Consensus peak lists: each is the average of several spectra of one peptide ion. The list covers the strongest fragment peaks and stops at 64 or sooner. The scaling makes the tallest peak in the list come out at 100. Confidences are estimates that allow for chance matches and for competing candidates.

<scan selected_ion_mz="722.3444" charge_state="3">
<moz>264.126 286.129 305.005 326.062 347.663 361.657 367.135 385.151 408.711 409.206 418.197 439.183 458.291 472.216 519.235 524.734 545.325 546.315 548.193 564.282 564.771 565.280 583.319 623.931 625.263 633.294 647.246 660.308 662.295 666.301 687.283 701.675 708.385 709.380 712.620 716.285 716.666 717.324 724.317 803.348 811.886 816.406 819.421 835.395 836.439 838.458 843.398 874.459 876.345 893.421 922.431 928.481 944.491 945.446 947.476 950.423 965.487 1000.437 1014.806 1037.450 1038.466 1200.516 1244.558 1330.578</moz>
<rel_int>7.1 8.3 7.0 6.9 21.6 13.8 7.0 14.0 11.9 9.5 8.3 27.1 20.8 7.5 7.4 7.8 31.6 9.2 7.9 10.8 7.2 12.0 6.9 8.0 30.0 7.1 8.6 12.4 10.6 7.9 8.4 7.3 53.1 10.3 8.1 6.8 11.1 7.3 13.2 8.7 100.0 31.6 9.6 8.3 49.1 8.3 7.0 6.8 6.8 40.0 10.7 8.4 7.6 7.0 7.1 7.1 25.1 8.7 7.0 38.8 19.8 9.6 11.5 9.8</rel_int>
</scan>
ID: SHVDWPLSDYEQYSPITK (firm, 99%)
Modified residues: none
Elemental formula: C99H141N23O32
Explained intensity: 45%
Stretches of unproven order: S1-D4, P15-K18
Peak annotations: 458.29 y4; 545.33 y5; 708.39 y6; 836.44 y7; 965.49 y8; 564.77 y9++; 1330.58 y11; 439.18 b4; 625.26 b5; 361.66 b6++; 835.40 b7; 418.20 b7++; 922.43 b8; 1037.45 b9; 519.24 b9++; 1200.52 b10; 819.42 y7-NH3; 947.48 y8-H2O; 409.21 b7-H2O++; 950.42 b16-H2O++; 716.67 precursor-NH3+++; 709.38 y6 iso1; 1038.47 b9 iso1

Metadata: Organism: Zea mays. Fragmentation | CID.